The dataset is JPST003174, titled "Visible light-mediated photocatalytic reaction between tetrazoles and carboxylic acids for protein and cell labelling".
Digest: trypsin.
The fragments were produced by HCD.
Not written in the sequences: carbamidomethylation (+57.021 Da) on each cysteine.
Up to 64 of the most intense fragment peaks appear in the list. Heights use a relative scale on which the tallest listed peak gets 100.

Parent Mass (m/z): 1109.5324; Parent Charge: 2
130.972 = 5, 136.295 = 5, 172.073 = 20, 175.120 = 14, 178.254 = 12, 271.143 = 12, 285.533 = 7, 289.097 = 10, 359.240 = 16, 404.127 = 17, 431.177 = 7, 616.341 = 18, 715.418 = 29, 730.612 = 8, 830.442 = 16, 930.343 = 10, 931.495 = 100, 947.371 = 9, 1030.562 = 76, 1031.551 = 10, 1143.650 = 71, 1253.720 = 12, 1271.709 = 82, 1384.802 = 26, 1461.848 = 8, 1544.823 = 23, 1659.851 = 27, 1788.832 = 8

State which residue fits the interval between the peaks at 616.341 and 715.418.
Subtraction gives 99.077, which matches the residue mass of valine (V) (99.068).

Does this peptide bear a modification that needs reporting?
No modification to report.

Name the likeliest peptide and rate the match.
1) GNVCQDCIQLVTDVQEALR [99%]

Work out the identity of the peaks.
[(175.120, "y1"), (359.240, "y3"), (616.341, "y5"), (715.418, "y6"), (830.442, "y7"), (931.495, "y8"), (1030.562, "y9"), (1143.650, "y10"), (1271.709, "y11"), (1384.802, "y12"), (1544.823, "y13"), (1659.851, "y14"), (172.073, "b2"), (271.143, "b3"), (431.177, "b4"), (947.371, "b8"), (930.343, "b8-NH3"), (289.097, "internal CQ"), (404.127, "internal CQD")]

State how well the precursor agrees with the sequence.
The error is -0.7 ppm relative to the theoretical m/z of 1109.5332.

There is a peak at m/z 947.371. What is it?
The ion observed at m/z 947.371 is b8. It represents the first 8 residues (GNVCQDCI), charge 1+.

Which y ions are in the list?
y1, y3, y5, y6, y7, y8, y9, y10, y11, y12, y13 and y14.

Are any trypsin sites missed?
No.